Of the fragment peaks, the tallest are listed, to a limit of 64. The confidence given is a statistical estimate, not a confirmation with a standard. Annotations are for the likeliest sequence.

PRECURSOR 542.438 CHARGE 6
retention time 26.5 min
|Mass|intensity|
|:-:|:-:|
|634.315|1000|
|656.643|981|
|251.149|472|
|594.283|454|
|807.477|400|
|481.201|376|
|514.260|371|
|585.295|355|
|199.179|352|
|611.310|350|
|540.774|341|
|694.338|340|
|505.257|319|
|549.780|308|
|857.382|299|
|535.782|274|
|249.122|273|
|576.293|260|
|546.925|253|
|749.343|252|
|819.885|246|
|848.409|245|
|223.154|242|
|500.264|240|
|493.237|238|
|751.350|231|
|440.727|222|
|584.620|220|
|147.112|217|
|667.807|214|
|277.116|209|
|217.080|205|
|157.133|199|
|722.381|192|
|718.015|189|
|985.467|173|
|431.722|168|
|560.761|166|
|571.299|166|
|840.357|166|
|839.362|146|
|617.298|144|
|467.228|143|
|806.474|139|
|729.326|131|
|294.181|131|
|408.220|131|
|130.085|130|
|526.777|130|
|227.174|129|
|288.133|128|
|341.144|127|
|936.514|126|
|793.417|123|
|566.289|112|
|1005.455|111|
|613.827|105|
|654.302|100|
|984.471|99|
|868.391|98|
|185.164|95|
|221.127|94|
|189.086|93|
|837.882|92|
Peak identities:
634.32,y5
656.64,y16+++
251.15,b2
594.28,b5
481.20,b4
514.26,b9++
585.30,b11++
540.77,b10-H2O++
694.34,y17+++
505.26,b9-H2O++
549.78,b10++
249.12,internal TF
576.29,b11-H2O++
546.93,y13+++
749.34,y6
819.89,y13++
848.41,y7
223.15,a2
493.24,y8++
751.35,y12++
440.73,b8++
584.62,y14+++
147.11,y1
217.08,internal SE
722.38,b6
718.02,b19+++
985.47,y8
431.72,b8-H2O++
294.18,y2
408.22,y3
130.09,y1-NH3
341.14,internal PEN
566.29,a5
613.83,y10++
984.47,y16++
221.13,internal TF-CO
189.09,internal SE-CO
Candidate: HLDDLKGTFAALSELHC(+57.02)DKLHVDPENFK [0.99]
Modified residues: carbamidomethylation on C17 | Formula: C144H221N39O45S | Protein match: Hemoglobin subunit beta (HBB, P02070) | Position in protein: 76-103 | Protein's organism: Bos taurus | Precursor neutral mass: 3248.584 Da | Stretches of unproven order: H1-L2, G7-T8, S13-E14, C17-D18, P24-E25

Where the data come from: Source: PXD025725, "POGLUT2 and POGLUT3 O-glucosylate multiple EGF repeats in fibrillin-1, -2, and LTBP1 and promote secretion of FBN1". The specimen is from Homo sapiens. Recorded for this sample: strain: HEK293T; material: recombinant protein purified from conditioned medium; genotype: wild type; protein: LTBP1. Digested with trypsin. MS/MS on Q Exactive, fragmentation by HCD.